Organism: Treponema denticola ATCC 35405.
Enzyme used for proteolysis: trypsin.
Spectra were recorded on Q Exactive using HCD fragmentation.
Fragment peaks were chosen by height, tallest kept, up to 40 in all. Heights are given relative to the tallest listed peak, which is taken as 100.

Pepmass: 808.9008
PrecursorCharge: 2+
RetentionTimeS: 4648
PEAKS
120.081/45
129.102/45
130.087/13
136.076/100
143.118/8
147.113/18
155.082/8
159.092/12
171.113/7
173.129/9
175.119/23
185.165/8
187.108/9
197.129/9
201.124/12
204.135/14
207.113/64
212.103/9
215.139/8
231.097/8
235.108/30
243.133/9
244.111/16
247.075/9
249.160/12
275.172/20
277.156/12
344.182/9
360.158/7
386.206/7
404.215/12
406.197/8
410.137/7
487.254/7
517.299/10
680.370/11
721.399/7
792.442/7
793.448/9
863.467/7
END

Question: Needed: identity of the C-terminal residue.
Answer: K = lysine.

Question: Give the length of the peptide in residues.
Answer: Number of residues: 14.

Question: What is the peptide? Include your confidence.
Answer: AYMDLTEIYLEAGK (confidence 99%)

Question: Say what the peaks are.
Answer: y1-H2O at 129.102, y1-NH3 at 130.087, Y immonium at 136.076, y1 at 147.113, y2-NH3 at 187.108, internal-LT-H2O at 197.129, y2 at 204.135, a2 at 207.113, internal-LT at 215.139, internal-TE at 231.097, b2 at 235.108, internal-EI at 243.133, internal-MD at 247.075, internal-IY-CO at 249.160, y3 at 275.172, internal-IY at 277.156, internal-LTE at 344.182, internal-MDL at 360.158, y4-H2O at 386.206, y4 at 404.215, internal-EIY at 406.197, internal-YMD at 410.137, y5 at 517.299, y7 at 793.448

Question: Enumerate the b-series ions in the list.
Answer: b2.

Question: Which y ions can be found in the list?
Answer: y1, y2, y3, y4, y5 and y7.

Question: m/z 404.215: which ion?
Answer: That peak, m/z 404.215, is y4: the last 4 residues (EAGK), charge 1+.

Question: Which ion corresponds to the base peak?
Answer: m/z 136.076 represents Y immonium, namely the immonium ion of tyrosine.